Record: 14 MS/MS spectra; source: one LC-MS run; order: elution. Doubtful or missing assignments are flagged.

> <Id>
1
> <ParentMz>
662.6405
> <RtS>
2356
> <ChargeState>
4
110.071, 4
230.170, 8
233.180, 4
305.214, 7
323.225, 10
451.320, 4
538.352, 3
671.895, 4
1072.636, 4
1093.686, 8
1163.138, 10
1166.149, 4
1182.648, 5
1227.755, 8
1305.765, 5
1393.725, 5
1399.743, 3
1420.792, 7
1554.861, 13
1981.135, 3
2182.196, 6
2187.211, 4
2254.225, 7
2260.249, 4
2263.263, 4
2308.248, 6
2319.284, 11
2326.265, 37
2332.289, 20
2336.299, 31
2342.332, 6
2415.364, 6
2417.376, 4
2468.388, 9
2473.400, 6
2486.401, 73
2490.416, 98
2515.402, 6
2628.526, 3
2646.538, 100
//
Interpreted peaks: intact tag 305.21 | y1 451.32 | y2 538.35 | y6++ 671.90 | b5 1093.69 | y5 1227.76 | b7 1305.77 | b8 1420.79 | y8 1554.86
Putative IDs:
1. [+304.2071]-PSATK[+304.2071]PDDK[+304.2071]EQSK[+304.2071] 0.90

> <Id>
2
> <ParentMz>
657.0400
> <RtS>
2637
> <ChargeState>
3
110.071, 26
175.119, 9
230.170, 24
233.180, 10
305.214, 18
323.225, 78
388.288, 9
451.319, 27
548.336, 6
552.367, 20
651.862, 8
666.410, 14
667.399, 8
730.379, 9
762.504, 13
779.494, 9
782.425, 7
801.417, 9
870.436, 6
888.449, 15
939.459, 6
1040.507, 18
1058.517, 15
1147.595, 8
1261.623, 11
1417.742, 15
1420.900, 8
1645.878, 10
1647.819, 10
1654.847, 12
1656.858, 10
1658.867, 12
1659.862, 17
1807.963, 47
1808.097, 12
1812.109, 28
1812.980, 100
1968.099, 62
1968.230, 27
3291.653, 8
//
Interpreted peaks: immonium H 110.07 | intact tag 305.21 | y1 451.32 | y3 666.41 | b4 730.38 | y4 779.49 | b5 801.42 | b6-H2O 870.44 | b6 888.45 | b8-H2O 1058.52 | precursor 1968.10
Putative IDs:
1. [+304.2071]-SHNSASSTLLSQK[+304.2071] picked at isotope +1 0.99

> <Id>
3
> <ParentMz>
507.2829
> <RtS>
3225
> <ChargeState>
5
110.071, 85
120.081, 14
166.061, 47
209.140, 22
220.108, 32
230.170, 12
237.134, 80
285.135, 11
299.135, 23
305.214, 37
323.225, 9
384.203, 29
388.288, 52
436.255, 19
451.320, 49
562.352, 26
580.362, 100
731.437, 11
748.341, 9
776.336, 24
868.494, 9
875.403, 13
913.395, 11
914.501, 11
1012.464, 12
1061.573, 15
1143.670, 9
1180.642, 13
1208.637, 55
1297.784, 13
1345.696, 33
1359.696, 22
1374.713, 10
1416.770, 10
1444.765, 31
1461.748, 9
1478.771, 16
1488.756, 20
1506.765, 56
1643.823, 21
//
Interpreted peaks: immonium H 110.07 | immonium F 120.08 | a2 209.14 | b2 237.13 | int. HF 285.14 | int. PSN 299.14 | intact tag 305.21 | b3 384.20 | y1 451.32 | y2-H2O 562.35 | y2 580.36 | int. K[+304.2071]PSN 731.44 | b7 875.40 | b8 1012.46 | a9 1416.77 | b9 1444.77
Putative IDs:
1. VHFFTQDHK[+304.2071]PSNPLEK[+304.2071] 0.90

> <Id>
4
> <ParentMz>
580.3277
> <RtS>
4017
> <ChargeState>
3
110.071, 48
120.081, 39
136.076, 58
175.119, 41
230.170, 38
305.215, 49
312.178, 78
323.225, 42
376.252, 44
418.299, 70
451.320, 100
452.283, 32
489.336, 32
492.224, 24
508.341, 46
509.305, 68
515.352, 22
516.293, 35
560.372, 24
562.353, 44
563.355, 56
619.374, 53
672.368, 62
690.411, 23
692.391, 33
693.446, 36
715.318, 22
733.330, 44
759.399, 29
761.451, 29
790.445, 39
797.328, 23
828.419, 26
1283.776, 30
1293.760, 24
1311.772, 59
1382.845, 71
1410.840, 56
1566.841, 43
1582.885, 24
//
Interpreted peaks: immonium F 120.08 | immonium Y 136.08 | intact tag 305.22 | y1 451.32 | b2 509.31 | y2-H2O 562.35 | y2-H2O iso1 563.36 | b3 672.37 | y3 693.45 | b4 759.40 | b5-H2O 828.42
Putative IDs:
1. [+304.2071]-GFYSSQAIEK[+304.2071] picked at isotope +1 0.98

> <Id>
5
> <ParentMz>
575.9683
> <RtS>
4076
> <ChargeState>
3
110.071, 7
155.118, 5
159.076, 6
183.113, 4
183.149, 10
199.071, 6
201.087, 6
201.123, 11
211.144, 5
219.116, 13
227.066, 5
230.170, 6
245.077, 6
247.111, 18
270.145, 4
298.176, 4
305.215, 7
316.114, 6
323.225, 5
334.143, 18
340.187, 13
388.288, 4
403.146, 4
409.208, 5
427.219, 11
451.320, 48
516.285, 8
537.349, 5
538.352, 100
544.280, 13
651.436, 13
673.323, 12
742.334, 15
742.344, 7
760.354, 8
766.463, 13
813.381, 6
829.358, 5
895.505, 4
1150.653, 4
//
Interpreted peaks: int. SA 159.08 | b2-CH4SO 183.11 | int. PI-CO 183.15 | int. AE 201.09 | int. LS 201.12 | int. PI 211.14 | a2 219.12 | int. ED-H2O 227.07 | int. ED 245.08 | b2 247.11 | b3-CH4SO 270.15 | int. SPI 298.18 | intact tag 305.22 | int. AED 316.11 | b3 334.14 | int. PIE 340.19 | int. SAED 403.15 | int. SPIE 427.22 | y1 451.32 | a5 516.29 | y2 538.35 | b5 544.28 | y3 651.44 | b6 673.32 | b7-H2O 742.34 | b7 760.35 | y4 766.46 | b8-H2O 813.38 | y5 895.51
Putative IDs:
1. M[+15.9949]VSPIESAEDLSK[+304.2071] 0.99

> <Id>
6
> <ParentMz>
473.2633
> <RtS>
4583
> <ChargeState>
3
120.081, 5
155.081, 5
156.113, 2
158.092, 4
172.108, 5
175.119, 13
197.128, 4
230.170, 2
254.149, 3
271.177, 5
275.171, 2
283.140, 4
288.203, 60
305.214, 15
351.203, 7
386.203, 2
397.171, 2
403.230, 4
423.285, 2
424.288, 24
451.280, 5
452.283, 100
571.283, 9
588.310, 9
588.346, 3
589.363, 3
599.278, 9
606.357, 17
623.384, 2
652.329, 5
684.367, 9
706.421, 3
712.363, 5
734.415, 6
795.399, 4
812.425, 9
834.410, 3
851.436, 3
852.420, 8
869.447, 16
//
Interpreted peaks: immonium F 120.08 | int. PG 155.08 | y1-NH3 158.09 | y1 175.12 | y2-NH3 271.18 | int. PGQ 283.14 | y2 288.20 | intact tag 305.21 | y3-NH3 386.20 | int. LN[-17.0265]AD 397.17 | y3 403.23 | a1 424.29 | b1 452.28 | y5 571.28 | b3-H2O 588.35 | b3 606.36 | y6 684.37 | a4 706.42 | b4 734.42 | y7-NH3 795.40 | y7 812.43 | y8-H2O 851.44 | y8-NH3 852.42 | y8 869.45
Putative IDs:
1. [+304.2071]-FPGQLN[-17.0265]ADLR 0.50
2. [+304.2071]-FPGQ[-17.0265]LNADLR 0.10
The peaks do not settle the modification site.

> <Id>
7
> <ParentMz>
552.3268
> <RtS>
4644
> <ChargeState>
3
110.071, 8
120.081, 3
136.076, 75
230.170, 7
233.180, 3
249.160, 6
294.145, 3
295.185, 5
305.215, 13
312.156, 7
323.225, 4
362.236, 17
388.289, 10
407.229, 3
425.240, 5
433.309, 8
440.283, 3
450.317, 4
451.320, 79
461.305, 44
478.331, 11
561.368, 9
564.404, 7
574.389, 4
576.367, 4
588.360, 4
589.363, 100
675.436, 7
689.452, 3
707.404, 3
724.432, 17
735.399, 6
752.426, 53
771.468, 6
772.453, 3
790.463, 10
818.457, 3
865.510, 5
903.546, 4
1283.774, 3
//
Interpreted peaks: immonium Y 136.08 | intact tag 305.22 | b1 362.24 | a2 433.31 | y1 451.32 | b2 461.31 | a3 561.37 | y2 564.40 | b3 589.36 | y3-H2O 675.44 | a4 724.43 | b4-NH3 735.40 | b4 752.43 | y4-H2O 772.45 | y4 790.46 | b5 865.51 | y5 903.55
Putative IDs:
1. [+304.2071]-GVQYLN[-17.0265]EIK[+304.2071] 0.75

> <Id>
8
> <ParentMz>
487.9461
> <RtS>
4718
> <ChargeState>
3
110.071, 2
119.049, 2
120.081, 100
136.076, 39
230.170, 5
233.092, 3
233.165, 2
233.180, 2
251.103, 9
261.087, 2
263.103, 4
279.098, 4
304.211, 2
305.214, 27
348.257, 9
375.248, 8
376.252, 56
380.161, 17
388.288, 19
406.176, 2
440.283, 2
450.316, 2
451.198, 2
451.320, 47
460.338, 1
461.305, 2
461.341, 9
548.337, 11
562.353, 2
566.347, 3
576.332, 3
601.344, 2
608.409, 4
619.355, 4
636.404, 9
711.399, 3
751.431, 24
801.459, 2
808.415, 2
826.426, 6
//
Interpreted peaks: immonium F 120.08 | immonium Y 136.08 | int. YD[-18.0106]-CO 233.09 | int. DY-CO 251.10 | int. YD[-18.0106] 261.09 | int. FD 263.10 | int. DY 279.10 | intact tag 305.21 | a1 348.26 | b1 376.25 | y1 451.32 | a2 461.34 | y2 548.34 | a3 608.41 | b3 636.40 | y3 711.40 | b4 751.43 | y4-H2O 808.42 | y4 826.43
Putative IDs:
1. [+304.2071]-ALFDYD[-18.0106]K[+304.2071] 0.85

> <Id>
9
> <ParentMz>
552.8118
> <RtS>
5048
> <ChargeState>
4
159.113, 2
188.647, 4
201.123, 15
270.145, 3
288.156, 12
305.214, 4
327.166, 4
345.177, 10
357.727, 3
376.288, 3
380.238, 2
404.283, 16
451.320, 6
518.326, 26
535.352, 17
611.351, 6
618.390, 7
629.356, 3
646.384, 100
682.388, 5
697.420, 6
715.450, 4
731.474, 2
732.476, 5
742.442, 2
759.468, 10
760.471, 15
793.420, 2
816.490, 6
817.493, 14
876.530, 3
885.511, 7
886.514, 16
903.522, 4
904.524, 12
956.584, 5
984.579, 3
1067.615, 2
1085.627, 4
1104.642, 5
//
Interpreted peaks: int. SVT[-18.0106] 270.15 | intact tag 305.21 | int. GSVT[-18.0106] 327.17 | a1 376.29 | b1 404.28 | y1 451.32 | b2 518.33 | y2 611.35 | a3 618.39 | b3-NH3 629.36 | b3 646.38 | y3 682.39 | a4 731.47 | b4-NH3 742.44 | b4 759.47 | y4-NH3 793.42 | b5 816.49 | b6-H2O 885.51 | b6 903.52 | b7-H2O 984.58 | b8-H2O 1067.62 | b8 1085.63
Putative IDs:
1. [+304.2071]-VNQIGSVT[-18.0106]EAIQAC[+57.0215]K[+304.2071] 0.75
2. [+304.2071]-VNQIGS[-18.0106]VTEAIQAC[+57.0215]K[+304.2071] 0.05
3. [+304.2071]-VNQIGSVTE[-18.0106]AIQAC[+57.0215]K[+304.2071] 0.05
The peaks do not settle the modification site.

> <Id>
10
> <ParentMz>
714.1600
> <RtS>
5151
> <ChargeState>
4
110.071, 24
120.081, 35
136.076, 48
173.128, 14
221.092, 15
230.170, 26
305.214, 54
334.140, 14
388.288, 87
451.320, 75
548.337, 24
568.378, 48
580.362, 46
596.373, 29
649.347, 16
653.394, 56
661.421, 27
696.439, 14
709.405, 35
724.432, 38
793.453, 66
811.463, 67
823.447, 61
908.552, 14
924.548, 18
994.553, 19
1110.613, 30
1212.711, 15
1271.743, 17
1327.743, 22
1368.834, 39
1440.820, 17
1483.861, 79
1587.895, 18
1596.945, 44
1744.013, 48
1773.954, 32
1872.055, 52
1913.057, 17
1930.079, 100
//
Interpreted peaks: immonium F 120.08 | immonium Y 136.08 | int. YG 221.09 | intact tag 305.21 | int. GEF 334.14 | y1 451.32 | int. DK[+304.2071] 548.34 | a2 568.38 | y2 580.36 | b2 596.37 | b3 653.39 | int. IDK[+304.2071] 661.42 | a4 696.44 | y3 709.41 | b4 724.43 | b5-H2O 793.45 | b5 811.46 | y4 823.45 | b6 924.55 | b8 1110.61 | y6 1368.83 | y7 1483.86 | y8 1596.95 | y9 1744.01 | y11-NH3 1913.06 | y11 1930.08
Putative IDs:
1. K[+304.2071]YGASIGEFIDK[+304.2071]LNEEK[+304.2071] 0.98

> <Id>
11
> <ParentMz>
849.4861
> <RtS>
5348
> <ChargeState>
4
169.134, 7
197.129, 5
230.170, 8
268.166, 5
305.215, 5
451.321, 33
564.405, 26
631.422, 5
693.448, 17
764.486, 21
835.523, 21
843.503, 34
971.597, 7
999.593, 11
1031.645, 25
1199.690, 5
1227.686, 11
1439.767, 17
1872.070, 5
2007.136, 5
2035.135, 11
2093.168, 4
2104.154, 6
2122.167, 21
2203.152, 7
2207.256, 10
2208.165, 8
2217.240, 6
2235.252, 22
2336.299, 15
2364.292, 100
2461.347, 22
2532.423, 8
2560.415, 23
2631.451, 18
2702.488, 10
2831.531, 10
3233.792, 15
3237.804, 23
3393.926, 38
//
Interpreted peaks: int. VP-CO 169.13 | int. VP 197.13 | int. PVA 268.17 | intact tag 305.22 | y1 451.32 | y2 564.41 | b3 631.42 | y3 693.45 | y4 764.49 | y5 835.52 | b5 843.50 | a7 971.60 | b7 999.59 | y7 1031.65 | a9 1199.69 | b9 1227.69 | b11 1439.77 | b12 1872.07 | a13 2007.14 | b13 2035.14 | b14-H2O 2104.15 | b14 2122.17 | a15 2207.26 | b15-H2O 2217.24 | b15 2235.25 | a16 2336.30 | b16 2364.29 | b17 2461.35 | a18 2532.42 | b18 2560.42 | b19 2631.45 | b20 2702.49 | b21 2831.53
Putative IDs:
1. [+304.2071]-LGRPDGVPMPDK[+304.2071]YSLEPVAAELK[+304.2071] 0.99

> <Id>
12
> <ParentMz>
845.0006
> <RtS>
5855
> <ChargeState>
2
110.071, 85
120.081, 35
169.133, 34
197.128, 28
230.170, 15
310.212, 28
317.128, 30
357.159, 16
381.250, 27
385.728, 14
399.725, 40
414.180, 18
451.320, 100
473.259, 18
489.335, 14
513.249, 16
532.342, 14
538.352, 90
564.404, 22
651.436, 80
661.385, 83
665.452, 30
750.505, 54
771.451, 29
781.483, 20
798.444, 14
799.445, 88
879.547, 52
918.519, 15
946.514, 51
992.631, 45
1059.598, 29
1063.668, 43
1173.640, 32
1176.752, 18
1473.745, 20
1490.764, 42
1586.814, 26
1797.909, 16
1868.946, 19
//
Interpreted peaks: int. PVL 310.21 | b3 317.13 | int. C[+57.0215]PV 357.16 | int. PVLA 381.25 | b4 414.18 | y1 451.32 | b5 513.25 | y7++ 532.34 | y2 538.35 | y3 651.44 | y4 750.51 | y5 879.55 | y6 992.63 | y7 1063.67 | y8 1176.75
Putative IDs:
1. VGC[+57.0215]PVLALEVLSK[+304.2071] 0.99

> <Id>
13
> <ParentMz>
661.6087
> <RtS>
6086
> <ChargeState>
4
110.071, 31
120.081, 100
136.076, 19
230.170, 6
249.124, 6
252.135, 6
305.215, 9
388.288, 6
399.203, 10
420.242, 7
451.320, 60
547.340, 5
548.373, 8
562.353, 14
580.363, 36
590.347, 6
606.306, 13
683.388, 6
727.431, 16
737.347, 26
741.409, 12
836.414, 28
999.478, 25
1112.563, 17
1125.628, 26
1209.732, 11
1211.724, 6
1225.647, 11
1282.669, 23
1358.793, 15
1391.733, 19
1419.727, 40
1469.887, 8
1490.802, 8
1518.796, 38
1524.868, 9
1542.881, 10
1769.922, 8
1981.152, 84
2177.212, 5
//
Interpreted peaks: immonium H 110.07 | immonium F 120.08 | immonium Y 136.08 | int. PPG 252.14 | intact tag 305.22 | int. PPGF 399.20 | b1 420.24 | y1 451.32 | y2-H2O 562.35 | y2 580.36 | b3 606.31 | y3 727.43 | b4 737.35 | b5 836.41 | b6 999.48 | b7 1112.56 | y7 1125.63 | b8 1225.65 | b9 1282.67 | a10 1391.73 | b10 1419.73 | a11 1490.80 | b11 1518.80 | b14 1769.92
Putative IDs:
1. [+304.2071]-N[+0.9840]GEMVYIIGHVPPGFFEK[+304.2071] 0.99

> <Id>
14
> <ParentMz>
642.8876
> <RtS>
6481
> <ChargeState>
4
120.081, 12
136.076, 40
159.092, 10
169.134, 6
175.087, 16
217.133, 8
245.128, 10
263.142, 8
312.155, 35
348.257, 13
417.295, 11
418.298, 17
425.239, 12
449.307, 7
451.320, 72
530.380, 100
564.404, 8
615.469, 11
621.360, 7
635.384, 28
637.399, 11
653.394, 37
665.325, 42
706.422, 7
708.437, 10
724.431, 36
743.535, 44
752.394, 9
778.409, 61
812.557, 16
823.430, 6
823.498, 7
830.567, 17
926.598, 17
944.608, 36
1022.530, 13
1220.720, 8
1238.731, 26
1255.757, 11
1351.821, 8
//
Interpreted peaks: immonium Y 136.08 | immonium W 159.09 | int. PVD 312.16 | b1 418.30 | int. PVDI 425.24 | y1 451.32 | y2-H2O 635.38 | y2 653.39 | y3-H2O 706.42 | y3 724.43 | b4 743.54 | b5-H2O 812.56 | y4 823.50 | b5 830.57 | b6-H2O 926.60 | b6 944.61 | b9-NH3 1238.73 | b9 1255.76 | b10-NH3 1351.82
Putative IDs:
1. [+304.2071]-LLIVSNPVDILTYVAW[+15.9949]K[+304.2071] 0.75

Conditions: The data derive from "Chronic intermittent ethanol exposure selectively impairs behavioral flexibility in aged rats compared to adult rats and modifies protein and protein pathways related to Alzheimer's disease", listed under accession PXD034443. Species sampled: Rattus norvegicus. Sample conditions: material: hippocampus; time: young adult (8 weeks old at start); tmt mix: ethanol gavage and water gavage rats; fraction: 7. Proteins were subjected to digestion with trypsin. The experiment used Q Exactive HF as its mass spectrometer.